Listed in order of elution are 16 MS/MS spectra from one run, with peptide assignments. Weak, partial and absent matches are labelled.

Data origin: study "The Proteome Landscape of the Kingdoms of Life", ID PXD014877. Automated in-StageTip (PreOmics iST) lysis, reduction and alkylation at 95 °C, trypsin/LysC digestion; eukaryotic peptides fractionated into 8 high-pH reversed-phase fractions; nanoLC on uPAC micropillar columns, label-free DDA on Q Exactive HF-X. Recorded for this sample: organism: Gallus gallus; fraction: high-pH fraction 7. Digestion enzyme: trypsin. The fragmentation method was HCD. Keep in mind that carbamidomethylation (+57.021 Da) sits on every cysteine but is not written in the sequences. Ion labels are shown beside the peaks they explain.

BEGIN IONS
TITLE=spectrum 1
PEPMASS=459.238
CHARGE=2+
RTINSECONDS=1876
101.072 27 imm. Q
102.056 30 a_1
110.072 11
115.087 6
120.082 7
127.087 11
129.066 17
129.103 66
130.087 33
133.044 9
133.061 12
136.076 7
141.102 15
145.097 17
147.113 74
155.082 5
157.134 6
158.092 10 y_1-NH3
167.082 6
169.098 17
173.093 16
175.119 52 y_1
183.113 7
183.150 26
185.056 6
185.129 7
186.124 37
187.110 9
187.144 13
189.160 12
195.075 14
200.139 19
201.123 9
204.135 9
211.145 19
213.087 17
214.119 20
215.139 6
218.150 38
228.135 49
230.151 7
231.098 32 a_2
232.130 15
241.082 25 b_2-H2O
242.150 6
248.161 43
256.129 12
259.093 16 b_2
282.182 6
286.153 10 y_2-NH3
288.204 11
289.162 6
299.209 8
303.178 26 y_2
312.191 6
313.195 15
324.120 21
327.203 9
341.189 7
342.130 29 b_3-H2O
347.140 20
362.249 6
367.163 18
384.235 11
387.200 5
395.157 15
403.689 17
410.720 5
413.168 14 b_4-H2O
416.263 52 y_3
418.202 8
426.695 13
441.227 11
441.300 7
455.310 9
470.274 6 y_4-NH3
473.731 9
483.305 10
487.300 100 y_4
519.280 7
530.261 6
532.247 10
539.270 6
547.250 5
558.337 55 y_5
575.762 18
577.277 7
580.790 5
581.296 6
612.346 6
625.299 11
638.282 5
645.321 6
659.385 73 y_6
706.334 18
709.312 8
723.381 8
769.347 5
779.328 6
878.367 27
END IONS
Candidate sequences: {"EETAALQR": "high, 98%"}
PTMs: none; Chemical formula: C37H64N12O15; Bonds covered: 6 of 7; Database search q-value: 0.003; Residues the ladder does not order: none

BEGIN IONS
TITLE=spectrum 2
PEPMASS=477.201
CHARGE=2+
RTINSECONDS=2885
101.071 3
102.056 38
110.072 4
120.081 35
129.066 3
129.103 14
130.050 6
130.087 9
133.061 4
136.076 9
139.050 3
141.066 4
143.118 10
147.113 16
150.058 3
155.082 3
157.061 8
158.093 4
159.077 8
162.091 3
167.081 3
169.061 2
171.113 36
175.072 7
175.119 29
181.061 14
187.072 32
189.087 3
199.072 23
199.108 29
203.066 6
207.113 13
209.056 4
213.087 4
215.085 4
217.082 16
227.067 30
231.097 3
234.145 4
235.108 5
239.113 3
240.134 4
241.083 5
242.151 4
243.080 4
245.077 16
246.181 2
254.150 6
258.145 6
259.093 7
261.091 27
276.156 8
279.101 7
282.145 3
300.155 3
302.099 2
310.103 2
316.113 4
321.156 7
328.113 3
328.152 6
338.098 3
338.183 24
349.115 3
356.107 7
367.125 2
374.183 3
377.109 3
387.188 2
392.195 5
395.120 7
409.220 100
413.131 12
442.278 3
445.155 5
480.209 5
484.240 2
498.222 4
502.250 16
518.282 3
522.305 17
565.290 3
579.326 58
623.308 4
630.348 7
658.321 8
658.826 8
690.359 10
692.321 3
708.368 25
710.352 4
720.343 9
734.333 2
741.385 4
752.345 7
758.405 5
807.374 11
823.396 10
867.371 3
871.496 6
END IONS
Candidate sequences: unknown

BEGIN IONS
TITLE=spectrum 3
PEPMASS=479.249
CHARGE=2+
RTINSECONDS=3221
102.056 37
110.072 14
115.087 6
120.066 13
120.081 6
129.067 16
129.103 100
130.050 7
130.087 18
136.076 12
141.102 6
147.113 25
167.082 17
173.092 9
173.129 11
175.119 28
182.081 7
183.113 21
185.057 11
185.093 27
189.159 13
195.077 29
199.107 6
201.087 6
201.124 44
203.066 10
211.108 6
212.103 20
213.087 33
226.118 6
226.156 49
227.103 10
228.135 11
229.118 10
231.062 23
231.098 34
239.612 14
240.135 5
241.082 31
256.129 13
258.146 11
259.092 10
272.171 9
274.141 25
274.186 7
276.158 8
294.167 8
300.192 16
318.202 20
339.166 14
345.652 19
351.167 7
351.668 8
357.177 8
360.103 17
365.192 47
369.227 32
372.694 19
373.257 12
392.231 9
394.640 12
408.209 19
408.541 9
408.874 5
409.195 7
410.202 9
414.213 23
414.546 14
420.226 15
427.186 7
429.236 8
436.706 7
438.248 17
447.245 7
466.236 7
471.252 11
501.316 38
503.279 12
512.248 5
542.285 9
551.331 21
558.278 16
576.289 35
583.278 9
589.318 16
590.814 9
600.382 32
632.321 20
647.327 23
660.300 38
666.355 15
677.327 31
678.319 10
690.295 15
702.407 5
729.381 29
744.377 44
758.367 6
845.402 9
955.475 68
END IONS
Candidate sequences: unassigned

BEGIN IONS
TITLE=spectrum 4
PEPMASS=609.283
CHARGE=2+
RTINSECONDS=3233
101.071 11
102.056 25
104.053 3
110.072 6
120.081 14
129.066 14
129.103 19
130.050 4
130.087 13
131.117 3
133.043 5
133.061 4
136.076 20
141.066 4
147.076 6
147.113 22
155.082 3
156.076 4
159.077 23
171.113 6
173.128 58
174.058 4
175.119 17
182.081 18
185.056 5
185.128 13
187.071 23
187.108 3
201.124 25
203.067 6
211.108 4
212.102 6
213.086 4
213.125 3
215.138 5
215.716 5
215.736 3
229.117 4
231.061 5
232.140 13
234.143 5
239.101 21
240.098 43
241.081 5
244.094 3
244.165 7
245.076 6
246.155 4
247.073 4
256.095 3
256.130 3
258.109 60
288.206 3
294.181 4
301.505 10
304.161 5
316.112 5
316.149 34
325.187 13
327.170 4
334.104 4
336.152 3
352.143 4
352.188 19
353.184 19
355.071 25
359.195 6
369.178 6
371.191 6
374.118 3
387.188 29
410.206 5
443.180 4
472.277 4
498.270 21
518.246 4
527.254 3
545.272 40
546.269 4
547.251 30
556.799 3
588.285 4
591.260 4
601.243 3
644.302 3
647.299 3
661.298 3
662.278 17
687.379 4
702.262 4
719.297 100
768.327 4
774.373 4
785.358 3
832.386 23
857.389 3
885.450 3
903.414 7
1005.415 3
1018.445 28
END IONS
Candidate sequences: no confident match

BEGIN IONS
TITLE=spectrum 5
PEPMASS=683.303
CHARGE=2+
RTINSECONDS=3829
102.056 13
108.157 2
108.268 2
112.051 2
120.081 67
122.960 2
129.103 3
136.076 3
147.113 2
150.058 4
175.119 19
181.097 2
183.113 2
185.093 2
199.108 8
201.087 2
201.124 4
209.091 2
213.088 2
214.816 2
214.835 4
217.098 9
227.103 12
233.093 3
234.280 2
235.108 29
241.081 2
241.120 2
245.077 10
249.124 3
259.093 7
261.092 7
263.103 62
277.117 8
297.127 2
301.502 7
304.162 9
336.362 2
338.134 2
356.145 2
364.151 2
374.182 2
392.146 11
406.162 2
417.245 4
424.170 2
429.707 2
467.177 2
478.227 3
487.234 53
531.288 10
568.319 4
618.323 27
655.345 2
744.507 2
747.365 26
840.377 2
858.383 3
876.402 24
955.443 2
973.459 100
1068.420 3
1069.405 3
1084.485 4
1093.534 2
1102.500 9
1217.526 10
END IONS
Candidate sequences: no confident match

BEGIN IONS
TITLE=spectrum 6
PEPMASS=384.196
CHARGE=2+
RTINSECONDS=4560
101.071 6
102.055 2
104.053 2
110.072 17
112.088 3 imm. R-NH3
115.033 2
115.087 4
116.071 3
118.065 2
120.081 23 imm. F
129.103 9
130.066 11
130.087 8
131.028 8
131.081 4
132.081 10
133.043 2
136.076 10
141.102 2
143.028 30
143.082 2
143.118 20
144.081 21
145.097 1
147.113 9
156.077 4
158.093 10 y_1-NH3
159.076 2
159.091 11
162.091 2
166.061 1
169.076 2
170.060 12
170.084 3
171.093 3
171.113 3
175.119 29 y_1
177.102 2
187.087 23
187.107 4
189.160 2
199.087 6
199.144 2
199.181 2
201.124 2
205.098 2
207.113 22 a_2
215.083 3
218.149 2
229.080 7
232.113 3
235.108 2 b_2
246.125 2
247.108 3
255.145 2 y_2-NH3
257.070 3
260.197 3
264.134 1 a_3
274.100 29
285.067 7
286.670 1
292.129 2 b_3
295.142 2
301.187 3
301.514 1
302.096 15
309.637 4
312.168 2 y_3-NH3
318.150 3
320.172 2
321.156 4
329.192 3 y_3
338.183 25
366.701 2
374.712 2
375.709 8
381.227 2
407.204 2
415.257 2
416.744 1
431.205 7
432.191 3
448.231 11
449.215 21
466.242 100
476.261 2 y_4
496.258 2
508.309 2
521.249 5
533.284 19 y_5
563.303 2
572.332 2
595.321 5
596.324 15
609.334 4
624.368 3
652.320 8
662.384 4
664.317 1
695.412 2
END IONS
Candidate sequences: {"SFGFGPR": "low, 45%", "another sequence or form": "low, 55%"}

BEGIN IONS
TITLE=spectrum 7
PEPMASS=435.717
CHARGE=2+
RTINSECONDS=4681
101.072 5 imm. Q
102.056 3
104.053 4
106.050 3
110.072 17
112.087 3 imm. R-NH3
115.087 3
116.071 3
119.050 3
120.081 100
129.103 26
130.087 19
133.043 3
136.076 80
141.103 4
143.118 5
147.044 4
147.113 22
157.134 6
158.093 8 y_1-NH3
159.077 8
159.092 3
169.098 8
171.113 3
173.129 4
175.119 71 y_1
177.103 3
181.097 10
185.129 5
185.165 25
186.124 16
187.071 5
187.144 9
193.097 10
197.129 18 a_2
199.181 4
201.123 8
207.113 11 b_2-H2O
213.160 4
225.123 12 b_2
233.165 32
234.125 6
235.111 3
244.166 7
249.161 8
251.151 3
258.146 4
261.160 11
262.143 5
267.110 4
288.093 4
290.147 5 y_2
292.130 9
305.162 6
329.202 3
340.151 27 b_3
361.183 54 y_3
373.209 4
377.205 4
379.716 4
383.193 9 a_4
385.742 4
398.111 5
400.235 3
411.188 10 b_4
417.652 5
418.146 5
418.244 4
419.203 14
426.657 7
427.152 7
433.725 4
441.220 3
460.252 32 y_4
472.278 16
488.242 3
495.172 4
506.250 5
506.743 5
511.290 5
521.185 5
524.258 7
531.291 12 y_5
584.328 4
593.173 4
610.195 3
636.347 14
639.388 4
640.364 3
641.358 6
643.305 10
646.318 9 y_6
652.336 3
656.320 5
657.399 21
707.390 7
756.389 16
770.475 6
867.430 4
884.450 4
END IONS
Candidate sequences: {"[Gln->pyro-Glu]-QLDAVADR": "medium, 80%", "another sequence or form": "very low, 20%"}
Probable second peptide in the scan: FLYQLHETEK (3+, m/z 436.56): y_1 = 147.113, b_2 = 261.160, y_3 = 377.205, y_4 = 506.250, y_5 = 643.305, y_6 = 756.389, y_7 = 884.450

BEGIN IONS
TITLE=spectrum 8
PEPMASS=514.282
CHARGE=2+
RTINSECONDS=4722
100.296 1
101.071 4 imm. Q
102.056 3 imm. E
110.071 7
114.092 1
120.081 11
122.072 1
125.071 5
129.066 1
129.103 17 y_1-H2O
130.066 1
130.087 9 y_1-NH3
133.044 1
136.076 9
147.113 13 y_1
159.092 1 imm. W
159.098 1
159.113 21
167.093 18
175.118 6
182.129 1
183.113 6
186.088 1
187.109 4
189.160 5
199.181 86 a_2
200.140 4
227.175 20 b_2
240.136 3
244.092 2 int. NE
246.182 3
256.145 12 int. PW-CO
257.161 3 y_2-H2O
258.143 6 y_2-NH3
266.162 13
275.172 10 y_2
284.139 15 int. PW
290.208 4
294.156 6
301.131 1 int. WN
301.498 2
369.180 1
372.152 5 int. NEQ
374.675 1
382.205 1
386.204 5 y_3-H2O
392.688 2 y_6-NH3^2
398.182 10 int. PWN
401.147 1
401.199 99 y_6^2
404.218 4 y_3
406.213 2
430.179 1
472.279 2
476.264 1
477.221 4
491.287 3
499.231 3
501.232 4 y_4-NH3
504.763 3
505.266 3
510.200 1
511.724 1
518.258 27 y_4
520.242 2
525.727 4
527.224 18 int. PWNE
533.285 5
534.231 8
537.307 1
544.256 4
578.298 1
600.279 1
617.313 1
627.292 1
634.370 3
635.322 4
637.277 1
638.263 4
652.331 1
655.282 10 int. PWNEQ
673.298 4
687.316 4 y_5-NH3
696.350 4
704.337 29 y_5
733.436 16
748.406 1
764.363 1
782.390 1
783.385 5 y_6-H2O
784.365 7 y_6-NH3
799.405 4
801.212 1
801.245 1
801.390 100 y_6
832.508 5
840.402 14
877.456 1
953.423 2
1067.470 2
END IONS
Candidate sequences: {"IIPWNEQK": "fairly high, 95%"}
PTMs: none; Chemical formula: C48H74N12O13; Bonds covered: 6 of 7; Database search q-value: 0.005; Residues the ladder does not order: none

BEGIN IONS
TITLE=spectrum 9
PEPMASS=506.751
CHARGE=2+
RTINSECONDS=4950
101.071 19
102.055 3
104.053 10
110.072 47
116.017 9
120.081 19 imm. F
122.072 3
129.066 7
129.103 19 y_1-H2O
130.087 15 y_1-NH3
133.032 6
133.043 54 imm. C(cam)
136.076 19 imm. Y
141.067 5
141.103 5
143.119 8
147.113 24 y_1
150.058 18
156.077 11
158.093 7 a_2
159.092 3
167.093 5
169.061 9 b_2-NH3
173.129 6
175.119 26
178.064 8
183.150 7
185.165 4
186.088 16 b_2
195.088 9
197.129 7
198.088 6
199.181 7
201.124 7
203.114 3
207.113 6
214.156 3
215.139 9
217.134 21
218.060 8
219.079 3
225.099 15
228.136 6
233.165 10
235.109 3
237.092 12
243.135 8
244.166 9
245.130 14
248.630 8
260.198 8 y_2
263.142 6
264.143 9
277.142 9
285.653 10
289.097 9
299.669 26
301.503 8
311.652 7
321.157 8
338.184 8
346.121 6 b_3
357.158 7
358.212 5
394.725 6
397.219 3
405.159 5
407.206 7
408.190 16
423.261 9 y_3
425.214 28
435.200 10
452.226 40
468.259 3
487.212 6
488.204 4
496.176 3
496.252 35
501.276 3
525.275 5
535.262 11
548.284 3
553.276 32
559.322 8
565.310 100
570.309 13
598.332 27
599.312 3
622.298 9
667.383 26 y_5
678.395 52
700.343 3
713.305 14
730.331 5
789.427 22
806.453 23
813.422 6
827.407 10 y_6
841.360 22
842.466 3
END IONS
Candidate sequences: {"ANCPFYIK": "low, 60%", "another sequence or form": "low, 40%"}
Probable second peptide in the scan: HSSLAGCQIINYR (3+, m/z 506.92): y_1 = 175.119, b_2 = 225.099, y_2 = 338.184, b_4 = 425.214, y_3 = 452.226, b_5 = 496.252, b_6 = 553.276, y_4 = 565.310, y_5 = 678.395, b_7 = 713.305, y_6 = 806.453, b_8 = 841.360

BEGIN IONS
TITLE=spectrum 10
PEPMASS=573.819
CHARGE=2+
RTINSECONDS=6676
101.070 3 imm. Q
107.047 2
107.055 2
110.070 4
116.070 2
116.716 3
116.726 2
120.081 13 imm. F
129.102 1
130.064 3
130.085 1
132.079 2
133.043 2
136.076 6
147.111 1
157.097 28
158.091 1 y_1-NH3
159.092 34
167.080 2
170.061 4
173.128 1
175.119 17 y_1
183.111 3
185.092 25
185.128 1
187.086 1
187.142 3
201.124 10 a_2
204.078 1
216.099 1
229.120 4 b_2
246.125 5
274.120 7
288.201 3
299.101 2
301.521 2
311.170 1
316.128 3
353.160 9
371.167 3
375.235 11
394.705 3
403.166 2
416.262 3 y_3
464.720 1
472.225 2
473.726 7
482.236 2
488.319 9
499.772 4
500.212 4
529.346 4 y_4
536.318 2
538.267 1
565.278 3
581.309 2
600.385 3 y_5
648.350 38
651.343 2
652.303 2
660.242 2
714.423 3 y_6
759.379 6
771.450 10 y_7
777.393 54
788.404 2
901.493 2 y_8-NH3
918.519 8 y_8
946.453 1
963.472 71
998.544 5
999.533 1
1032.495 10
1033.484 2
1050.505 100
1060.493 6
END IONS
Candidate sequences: {"EVFGNALLQR": "fairly high, 90%"}
PTMs: none; Chemical formula: C51H83N15O15; Bonds covered: 7 of 9; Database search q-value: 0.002; Residues the ladder does not order: E1-V2, L8-Q9

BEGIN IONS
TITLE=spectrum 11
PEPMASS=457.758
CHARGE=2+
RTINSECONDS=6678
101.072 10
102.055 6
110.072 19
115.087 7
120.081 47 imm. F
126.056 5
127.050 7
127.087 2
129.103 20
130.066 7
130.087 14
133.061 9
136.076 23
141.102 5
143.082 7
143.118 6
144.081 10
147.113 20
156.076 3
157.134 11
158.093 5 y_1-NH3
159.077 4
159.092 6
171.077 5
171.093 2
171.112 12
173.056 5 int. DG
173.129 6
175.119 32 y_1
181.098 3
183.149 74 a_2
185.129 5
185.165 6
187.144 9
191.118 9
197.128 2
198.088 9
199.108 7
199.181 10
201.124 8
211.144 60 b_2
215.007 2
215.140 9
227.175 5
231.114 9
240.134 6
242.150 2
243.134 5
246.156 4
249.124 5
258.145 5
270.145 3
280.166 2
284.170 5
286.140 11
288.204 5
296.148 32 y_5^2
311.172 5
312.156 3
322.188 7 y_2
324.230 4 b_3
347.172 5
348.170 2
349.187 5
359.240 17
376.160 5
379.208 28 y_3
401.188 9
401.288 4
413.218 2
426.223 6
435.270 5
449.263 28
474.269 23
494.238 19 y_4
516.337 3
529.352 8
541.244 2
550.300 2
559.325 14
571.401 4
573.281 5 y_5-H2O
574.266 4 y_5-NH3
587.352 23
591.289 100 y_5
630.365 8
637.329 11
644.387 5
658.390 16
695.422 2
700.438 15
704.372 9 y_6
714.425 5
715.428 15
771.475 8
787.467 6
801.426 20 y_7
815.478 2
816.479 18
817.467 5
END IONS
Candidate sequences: {"IPLPDGFR": "high, 98%"}
PTMs: none; Chemical formula: C43H67N11O11; Bonds covered: 7 of 7; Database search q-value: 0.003; Residues the ladder does not order: none

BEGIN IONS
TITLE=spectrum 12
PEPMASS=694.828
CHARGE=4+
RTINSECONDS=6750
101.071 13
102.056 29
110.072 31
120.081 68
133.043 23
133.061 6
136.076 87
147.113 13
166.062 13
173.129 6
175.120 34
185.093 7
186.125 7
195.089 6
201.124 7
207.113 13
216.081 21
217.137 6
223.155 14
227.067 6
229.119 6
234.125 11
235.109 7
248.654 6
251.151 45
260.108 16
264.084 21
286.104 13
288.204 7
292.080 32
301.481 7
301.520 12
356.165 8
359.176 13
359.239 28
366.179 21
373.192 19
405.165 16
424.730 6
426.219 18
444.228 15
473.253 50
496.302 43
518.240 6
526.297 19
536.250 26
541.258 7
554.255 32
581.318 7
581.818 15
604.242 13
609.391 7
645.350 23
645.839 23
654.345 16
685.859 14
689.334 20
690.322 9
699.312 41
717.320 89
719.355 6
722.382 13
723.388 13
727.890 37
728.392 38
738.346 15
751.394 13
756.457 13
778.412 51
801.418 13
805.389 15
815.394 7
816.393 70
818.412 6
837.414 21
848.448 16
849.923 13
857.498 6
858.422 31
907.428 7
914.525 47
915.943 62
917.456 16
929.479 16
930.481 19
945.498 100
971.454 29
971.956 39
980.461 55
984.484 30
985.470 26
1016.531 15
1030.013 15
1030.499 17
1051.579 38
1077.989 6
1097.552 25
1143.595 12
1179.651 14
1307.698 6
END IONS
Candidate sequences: no confident match
Several fragments fit a peptide of similar m/z: LHDSTYVEDCTFQQHGTFIHALR (4+, m/z 694.58): y_1 = 175.120, b_2 = 251.151, y_2 = 288.204, y_3 = 359.239, b_3 = 366.179, y_4 = 496.302, b_5 = 554.255, b_6 = 717.320, y_6 = 756.457, b_7 = 816.393, y_7 = 857.498, y_8 = 914.525, y_9 = 1051.579, y_11 = 1307.698

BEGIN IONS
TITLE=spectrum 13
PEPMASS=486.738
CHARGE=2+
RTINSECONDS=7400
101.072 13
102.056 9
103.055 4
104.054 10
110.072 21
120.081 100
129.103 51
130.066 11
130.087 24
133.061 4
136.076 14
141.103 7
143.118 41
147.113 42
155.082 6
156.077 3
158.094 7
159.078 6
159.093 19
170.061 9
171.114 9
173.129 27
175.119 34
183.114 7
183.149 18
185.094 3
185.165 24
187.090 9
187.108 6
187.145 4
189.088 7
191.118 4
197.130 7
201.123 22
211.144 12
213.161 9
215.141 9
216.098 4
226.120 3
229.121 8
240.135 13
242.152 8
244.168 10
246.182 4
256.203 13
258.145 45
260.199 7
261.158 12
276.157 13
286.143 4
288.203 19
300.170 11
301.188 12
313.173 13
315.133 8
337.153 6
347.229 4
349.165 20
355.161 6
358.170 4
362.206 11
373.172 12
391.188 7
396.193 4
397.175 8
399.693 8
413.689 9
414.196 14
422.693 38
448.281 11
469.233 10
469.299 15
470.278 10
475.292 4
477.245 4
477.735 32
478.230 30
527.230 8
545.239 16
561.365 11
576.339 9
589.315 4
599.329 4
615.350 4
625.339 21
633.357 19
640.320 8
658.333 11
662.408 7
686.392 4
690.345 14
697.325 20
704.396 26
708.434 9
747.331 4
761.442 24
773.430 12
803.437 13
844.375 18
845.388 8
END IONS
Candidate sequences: unknown

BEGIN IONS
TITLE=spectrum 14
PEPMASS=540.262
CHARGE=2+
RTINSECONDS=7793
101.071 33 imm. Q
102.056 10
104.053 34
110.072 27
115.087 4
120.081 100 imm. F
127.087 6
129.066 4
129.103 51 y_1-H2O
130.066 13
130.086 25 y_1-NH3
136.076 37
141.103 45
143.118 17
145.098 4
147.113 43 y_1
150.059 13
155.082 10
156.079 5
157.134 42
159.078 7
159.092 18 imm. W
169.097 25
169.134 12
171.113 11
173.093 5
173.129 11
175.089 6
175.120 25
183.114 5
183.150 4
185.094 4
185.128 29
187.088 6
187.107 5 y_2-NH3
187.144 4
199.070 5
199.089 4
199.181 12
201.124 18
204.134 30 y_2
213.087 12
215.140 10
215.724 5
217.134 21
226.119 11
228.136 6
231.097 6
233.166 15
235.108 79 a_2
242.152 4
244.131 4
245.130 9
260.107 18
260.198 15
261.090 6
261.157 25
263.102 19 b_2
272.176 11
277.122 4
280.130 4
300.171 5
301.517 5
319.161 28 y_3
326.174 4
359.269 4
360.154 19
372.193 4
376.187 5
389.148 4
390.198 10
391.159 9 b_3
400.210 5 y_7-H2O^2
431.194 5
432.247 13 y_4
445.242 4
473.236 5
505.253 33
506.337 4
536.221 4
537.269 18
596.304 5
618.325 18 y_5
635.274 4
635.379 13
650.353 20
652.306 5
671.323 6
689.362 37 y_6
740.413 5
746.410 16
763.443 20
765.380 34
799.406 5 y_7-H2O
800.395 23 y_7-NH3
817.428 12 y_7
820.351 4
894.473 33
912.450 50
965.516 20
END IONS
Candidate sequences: {"DFQAWLDGK": "high, 98%"}
PTMs: none; Chemical formula: C50H70N12O15; Bonds covered: 7 of 8; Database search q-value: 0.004; Residues the ladder does not order: D1-F2

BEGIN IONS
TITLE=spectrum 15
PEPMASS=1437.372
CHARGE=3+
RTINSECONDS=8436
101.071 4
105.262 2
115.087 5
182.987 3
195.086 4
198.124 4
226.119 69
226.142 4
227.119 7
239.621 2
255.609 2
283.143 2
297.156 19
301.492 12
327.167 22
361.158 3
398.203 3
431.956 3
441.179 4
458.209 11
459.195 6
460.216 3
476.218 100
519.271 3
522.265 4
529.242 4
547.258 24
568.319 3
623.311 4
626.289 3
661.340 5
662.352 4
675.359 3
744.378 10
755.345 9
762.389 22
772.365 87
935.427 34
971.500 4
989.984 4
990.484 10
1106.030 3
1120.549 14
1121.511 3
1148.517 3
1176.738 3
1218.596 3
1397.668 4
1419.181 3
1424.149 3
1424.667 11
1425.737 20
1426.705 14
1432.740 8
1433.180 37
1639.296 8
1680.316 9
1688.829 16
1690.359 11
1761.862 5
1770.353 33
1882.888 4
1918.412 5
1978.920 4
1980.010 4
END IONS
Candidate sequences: no confident match

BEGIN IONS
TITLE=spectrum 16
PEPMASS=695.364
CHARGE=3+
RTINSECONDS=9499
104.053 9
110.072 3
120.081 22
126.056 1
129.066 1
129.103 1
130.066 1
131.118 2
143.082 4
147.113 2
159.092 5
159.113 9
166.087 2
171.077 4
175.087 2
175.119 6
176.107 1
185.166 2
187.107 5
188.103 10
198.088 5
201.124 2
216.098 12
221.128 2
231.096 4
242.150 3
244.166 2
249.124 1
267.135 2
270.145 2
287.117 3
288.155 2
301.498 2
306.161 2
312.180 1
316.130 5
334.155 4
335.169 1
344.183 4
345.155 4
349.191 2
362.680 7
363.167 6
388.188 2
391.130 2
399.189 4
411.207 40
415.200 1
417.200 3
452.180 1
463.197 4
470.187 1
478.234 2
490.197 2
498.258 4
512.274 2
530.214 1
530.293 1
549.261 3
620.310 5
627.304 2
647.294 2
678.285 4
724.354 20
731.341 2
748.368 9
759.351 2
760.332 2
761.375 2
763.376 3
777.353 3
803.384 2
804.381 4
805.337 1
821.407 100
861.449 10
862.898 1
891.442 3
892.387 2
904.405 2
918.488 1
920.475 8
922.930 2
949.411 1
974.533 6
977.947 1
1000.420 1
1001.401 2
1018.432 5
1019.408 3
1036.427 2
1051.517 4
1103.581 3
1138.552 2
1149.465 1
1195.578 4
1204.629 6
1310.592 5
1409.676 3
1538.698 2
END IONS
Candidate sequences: no peptide assigned
Several fragments fit a peptide of similar m/z: NTFWEVDGSMVPPEWHR (3+, m/z 696.32): y_1 = 175.119, b_2 = 216.098, y_2 = 312.180, b_3 = 363.167, y_3 = 498.258, y_4 = 627.304, b_5 = 678.285, y_5 = 724.354, b_6 = 777.353, y_6 = 821.407, b_7 = 892.387, y_7 = 920.475, b_8 = 949.411, y_8 = 1051.517, y_9 = 1138.552, y_11 = 1310.592, y_13 = 1538.698